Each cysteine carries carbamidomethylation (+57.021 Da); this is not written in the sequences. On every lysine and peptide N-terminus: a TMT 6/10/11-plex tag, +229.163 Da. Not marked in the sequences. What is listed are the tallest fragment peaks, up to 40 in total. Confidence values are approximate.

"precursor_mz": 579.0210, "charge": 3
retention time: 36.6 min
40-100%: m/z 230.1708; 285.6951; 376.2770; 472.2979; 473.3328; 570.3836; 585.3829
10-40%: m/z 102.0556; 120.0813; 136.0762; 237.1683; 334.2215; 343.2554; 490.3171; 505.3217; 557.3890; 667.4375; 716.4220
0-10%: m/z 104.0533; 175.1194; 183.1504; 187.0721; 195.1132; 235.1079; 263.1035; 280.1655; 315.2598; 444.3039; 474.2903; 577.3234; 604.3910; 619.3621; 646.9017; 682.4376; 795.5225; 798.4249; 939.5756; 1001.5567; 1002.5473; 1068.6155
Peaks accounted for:
376.2770,y1
473.3328,y2
237.1683,y2^2+
570.3836,y3
285.6951,y3^2+
667.4375,y4
334.2215,y4^2+
343.2554,b1
472.2979,b2
585.3829,b3
682.4376,b4
795.5225,b5
939.5756,b7
1068.6155,b8
315.2598,a1
444.3039,a2
557.3890,a3
187.0721,GE internal
195.1132,PP internal
102.0556,imm E
230.1708,intact tag
Likeliest peptide: LEIPISGEPPPK
ID confidence: 99%
Formula: C75[13C]8H137N15[15N]2O22
Theoretical neutral mass: 1734.0333 Da
Precursor error: +4.5 ppm
Intensity explained: 80%
Precursor neutral mass: 1734.041 Da

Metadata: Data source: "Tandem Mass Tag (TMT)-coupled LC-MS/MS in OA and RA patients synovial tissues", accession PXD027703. The origin of the sample is Homo sapiens. Recorded for this sample: run type: fraction series; material: synovial tissue; mixed groups: rheumatoid arthritis pools and osteoarthritis pools; extract: high pH reversed-phase peptide fraction. Cleaved with trypsin. Acquired on Q Exactive with HCD.